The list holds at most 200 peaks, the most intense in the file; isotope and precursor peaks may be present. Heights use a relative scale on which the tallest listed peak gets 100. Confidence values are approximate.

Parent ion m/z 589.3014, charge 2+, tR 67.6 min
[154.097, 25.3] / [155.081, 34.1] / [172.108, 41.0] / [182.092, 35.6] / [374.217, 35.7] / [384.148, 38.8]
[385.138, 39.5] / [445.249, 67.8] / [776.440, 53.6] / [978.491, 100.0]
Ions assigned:
y9: 978.491
y4: 445.249
y7: 776.440
a2: 172.108
b4-NH3: 385.138
b4-H2O: 384.148
y3: 374.217
b2-H2O: 182.092
Proposed sequence: QASDAFLAAQR, probable, 90%
Mods: none | Elemental formula: C50H80N16O17 | Precursor error: -0.4 ppm | Share of listed intensity explained: 87% | Cleavages seen: 4 of 10

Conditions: The sample: organism: Synechococcus sp; material: cells; medium: Aquil synthetic seawater. Cleaved with trypsin. Spectrometer: Q Exactive.